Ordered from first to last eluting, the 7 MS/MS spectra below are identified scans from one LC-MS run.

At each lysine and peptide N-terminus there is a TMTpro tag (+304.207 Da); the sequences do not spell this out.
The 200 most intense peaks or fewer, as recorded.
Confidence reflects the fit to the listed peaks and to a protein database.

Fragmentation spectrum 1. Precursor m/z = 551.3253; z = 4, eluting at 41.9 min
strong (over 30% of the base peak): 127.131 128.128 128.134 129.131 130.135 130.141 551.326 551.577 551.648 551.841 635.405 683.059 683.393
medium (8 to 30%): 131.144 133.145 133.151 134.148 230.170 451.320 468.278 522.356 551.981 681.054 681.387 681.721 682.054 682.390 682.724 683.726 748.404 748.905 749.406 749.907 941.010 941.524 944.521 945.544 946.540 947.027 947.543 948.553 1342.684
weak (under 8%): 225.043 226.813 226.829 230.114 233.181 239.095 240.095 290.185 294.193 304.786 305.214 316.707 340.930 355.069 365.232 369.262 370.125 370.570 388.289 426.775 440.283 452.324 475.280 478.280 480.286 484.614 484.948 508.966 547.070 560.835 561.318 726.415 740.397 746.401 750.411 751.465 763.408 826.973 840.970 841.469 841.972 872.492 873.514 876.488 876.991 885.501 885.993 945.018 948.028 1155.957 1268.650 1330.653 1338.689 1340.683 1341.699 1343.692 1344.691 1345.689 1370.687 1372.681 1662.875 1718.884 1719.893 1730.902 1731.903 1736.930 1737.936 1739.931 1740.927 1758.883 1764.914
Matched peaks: y1 +K (451.320), y2 +A (522.356), y4 +TQ (751.465), b1^2 +K (369.262), b2^2 +D (426.775), b6^2 (726.415), b6^3 (484.614), b8^2 +TQ (840.970), b9^2 +A (876.488), b4-NH3^2 (560.835), precursor-NH3^4 (547.070), precursor^4 (551.326), cleaved tag (305.214), reporter ion (127.131), reporter ion (128.128), reporter ion (128.134), reporter ion (129.131), reporter ion (130.135), reporter ion (130.141), reporter ion (131.144), reporter ion (133.145), reporter ion (133.151), reporter ion (134.148), y1 M+1 (452.324), b6^3 M+1 (484.948), precursor^4 M+1 (551.577), b8^2 M+1 (841.469), b8^2 M+2 (841.972), b9^2 M+1 (876.991)
Sequence: KDREWQTQAK (90%)

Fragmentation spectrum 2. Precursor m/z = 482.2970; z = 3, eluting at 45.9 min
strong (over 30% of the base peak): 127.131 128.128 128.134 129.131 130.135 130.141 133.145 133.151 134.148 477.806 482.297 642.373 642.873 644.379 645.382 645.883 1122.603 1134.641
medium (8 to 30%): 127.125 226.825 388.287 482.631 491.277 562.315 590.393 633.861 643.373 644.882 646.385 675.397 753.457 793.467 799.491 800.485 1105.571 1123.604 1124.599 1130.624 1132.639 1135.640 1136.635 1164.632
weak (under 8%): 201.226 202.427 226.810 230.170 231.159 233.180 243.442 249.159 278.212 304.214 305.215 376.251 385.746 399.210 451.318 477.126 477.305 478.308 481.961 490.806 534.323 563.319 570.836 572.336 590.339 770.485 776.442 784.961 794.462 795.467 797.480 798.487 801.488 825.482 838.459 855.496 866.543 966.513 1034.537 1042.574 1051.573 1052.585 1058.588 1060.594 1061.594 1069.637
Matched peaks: y2^2 +KR (304.214), y3 +Y (770.485), y3^2 (385.746), y5^2 +AL (477.806), y6 +D (1069.637), b1 +A (376.251), b2 +D (491.277), b3 +A (562.315), b4 +L (675.397), b5 +Y (838.459), y2-NH3 (590.393), y3-NH3 (753.457), y4-NH3 (866.543), a3 (534.323), precursor^3 (482.297), cleaved tag (305.215), reporter ion (127.125), reporter ion (127.131), reporter ion (128.128), reporter ion (128.134), reporter ion (129.131), reporter ion (130.135), reporter ion (130.141), reporter ion (133.145), reporter ion (133.151), reporter ion (134.148), y5^2 M+1 (478.308), precursor^3 M+1 (482.631), b3 M+1 (563.319)
Sequence: ADALYKR (95%)

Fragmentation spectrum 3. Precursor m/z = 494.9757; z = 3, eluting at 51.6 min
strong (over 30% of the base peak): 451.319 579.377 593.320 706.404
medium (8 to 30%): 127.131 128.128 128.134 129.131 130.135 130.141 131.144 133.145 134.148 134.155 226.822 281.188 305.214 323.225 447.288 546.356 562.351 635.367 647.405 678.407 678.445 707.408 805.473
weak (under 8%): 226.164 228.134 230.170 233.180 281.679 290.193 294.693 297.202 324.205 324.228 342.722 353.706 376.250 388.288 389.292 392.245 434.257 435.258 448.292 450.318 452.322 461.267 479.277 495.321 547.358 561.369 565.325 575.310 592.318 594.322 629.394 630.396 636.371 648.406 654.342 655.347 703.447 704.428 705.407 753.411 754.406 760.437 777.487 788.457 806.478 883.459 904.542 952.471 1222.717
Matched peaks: y1 +K (451.319), y1^2 (226.164), y2 +Q (579.377), y2^2 (290.193), y3 +V (678.445), b1 +S (392.245), b2 +S (479.277), b3 +N (593.320), b4 +L (706.404), b5 +V (805.473), b6 +V (904.542), y2-H2O (561.369), y2-NH3 (562.351), y2-NH3^2 (281.679), b2-H2O (461.267), b3-H2O (575.310), a3 (565.325), a4 (678.407), internal NL (228.134), cleaved tag (305.214), reporter ion (127.131), reporter ion (128.128), reporter ion (128.134), reporter ion (129.131), reporter ion (130.135), reporter ion (130.141), reporter ion (131.144), reporter ion (133.145), reporter ion (134.148), reporter ion (134.155), y1 M+1 (452.322), b3 M+1 (594.322), b4 M+1 (707.408), b5 M+1 (806.478)
Sequence: SSNLVVQK (99%)

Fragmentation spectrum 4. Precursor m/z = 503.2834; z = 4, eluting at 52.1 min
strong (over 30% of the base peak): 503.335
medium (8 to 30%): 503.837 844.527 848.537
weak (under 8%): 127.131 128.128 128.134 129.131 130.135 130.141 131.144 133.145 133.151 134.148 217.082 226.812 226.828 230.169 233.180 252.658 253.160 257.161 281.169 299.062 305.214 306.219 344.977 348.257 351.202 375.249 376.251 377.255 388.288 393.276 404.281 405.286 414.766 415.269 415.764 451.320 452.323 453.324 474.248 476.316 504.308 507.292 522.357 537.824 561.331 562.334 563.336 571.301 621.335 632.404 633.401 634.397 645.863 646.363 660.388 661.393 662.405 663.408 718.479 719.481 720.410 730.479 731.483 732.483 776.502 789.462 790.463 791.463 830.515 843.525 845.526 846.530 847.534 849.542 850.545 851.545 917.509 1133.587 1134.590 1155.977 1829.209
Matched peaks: y4 (474.248), y5 +P (571.301), y7^2 +AK (537.824), y9^2 +SE (645.863), b1 +A (376.251), b2 +M (507.292), b3 +N (621.335), a1 (348.257), cleaved tag (305.214), reporter ion (127.131), reporter ion (128.128), reporter ion (128.134), reporter ion (129.131), reporter ion (130.135), reporter ion (130.141), reporter ion (131.144), reporter ion (133.145), reporter ion (133.151), reporter ion (134.148), cleaved tag M+1 (306.219), b1 M+1 (377.255), y9^2 M+1 (646.363)
Sequence: AMNVSEAKPMAPR (99%)

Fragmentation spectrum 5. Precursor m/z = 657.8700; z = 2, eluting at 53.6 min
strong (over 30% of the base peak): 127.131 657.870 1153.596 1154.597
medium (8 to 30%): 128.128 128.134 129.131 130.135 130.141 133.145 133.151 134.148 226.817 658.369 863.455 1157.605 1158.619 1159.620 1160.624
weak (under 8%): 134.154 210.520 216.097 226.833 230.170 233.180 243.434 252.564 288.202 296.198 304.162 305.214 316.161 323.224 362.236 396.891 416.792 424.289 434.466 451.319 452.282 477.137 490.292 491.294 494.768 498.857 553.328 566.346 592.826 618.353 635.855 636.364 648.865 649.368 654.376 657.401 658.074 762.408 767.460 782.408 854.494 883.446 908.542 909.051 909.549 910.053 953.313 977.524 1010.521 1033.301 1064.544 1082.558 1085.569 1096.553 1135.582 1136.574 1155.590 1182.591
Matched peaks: y7 (762.408), y8 +T (863.455), b1 +F (452.282), b2 +T (553.328), b3 +T (654.376), b4 +L (767.460), b5 +S (854.494), y3-NH3 (316.161), a1 (424.289), precursor-H2O^2 (648.865), precursor^2 (657.870), cleaved tag (305.214), reporter ion (127.131), reporter ion (128.128), reporter ion (128.134), reporter ion (129.131), reporter ion (130.135), reporter ion (130.141), reporter ion (133.145), reporter ion (133.151), reporter ion (134.148), reporter ion (134.154), precursor-H2O^2 M+1 (649.368), precursor^2 M+1 (658.369)
Sequence: FTTLSQSAR (90%)

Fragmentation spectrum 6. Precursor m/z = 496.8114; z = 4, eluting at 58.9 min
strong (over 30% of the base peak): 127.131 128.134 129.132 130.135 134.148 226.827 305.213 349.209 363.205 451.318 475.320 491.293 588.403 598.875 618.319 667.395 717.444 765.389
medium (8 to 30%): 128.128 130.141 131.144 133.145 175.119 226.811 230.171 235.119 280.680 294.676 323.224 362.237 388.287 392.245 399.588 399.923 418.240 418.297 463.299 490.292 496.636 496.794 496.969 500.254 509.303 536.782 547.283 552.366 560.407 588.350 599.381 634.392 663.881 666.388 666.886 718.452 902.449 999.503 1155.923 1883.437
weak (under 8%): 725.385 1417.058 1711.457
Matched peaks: y1 +K (451.318), y2 +T (552.366), y3 +D (667.395), y5^2 +PK (598.875), y5^3 (399.588), y6^2 +A (634.392), b1 +L (418.297), b2 +G (475.320), b3 +I (588.403), b4 +E (717.444), a3 (560.407), cleaved tag (305.213), reporter ion (127.131), reporter ion (128.128), reporter ion (128.134), reporter ion (129.132), reporter ion (130.135), reporter ion (130.141), reporter ion (131.144), reporter ion (133.145), reporter ion (134.148), y5^3 M+1 (399.923), y5^2 M+1 (599.381), b4 M+1 (718.452)
Sequence: LGIEAPKDTK (99%)
Probably mixed in: WPHFAEATAR (3+), giving y1 (175.119), y4 (418.240), y5 (547.283), y6 (618.319), y7 (765.389), y8 (902.449), y9 (999.503)

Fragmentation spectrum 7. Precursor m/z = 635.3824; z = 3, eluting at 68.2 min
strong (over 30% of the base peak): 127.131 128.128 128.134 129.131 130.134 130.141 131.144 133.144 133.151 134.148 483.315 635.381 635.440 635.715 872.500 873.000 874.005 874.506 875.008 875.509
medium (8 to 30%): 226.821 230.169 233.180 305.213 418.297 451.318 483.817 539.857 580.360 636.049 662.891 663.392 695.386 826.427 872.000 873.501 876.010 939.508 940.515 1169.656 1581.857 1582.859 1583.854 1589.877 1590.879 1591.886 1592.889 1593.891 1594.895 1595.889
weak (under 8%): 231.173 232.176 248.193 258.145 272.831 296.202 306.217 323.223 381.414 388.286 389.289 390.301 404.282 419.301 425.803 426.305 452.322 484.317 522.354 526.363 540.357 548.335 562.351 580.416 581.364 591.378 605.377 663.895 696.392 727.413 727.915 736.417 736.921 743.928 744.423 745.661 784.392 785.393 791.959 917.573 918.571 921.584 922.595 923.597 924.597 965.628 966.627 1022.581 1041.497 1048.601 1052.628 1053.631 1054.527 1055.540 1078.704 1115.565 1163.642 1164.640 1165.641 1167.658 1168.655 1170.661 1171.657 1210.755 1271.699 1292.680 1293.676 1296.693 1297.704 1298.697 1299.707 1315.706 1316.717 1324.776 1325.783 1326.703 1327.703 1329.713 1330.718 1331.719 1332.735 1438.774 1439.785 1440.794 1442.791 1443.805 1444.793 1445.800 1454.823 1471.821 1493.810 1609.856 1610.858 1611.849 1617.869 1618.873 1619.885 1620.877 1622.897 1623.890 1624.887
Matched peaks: y1 +K (451.318), y2 +E (580.360), y3 +D (695.386), y4 +M (826.427), y5 +I (939.508), y6 +D (1054.527), y7^2 +K (743.928), b1 +L (418.297), b2^2 +K (425.803), b3 +D (965.628), b3^2 (483.315), b4 +I (1078.704), b4^2 (539.857), b5^2 +M (605.377), b6 +D (1324.776), b6^2 (662.891), b7^2 +E (727.413), y2-H2O (562.351), a1 (390.301), precursor^3 (635.381), cleaved tag (305.213), reporter ion (127.131), reporter ion (128.128), reporter ion (128.134), reporter ion (129.131), reporter ion (130.134), reporter ion (130.141), reporter ion (131.144), reporter ion (133.144), reporter ion (133.151), reporter ion (134.148), cleaved tag M+1 (306.217), b1 M+1 (419.301), b2^2 M+1 (426.305), y1 M+1 (452.322), b3^2 M+1 (483.817), b3^2 M+2 (484.317), b4^2 M+1 (540.357), y2 M+1 (581.364), precursor^3 M+1 (635.715), precursor^3 M+2 (636.049), b6^2 M+1 (663.392), b6^2 M+2 (663.895), y3 M+1 (696.392), b7^2 M+1 (727.915), y7^2 M+1 (744.423), y5 M+1 (940.515), b3 M+1 (966.627), b6 M+1 (1325.783)
Sequence: LKDIMDEK (99%)

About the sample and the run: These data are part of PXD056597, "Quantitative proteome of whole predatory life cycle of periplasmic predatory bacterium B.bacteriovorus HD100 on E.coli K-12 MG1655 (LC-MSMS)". The specimen is from Bdellovibrio bacteriovorus HD100. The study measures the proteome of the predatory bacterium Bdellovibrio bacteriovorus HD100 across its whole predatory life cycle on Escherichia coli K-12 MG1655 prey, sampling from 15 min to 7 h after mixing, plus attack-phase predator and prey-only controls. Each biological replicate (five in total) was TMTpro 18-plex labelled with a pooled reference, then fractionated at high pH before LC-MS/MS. Sample conditions: strain: HD100 and K-12 MG1655; material: cell pellet; genotype: wild type; medium: Ca/HEPES buffer. Proteolysis: trypsin. Source instrument: Orbitrap Fusion Lumos.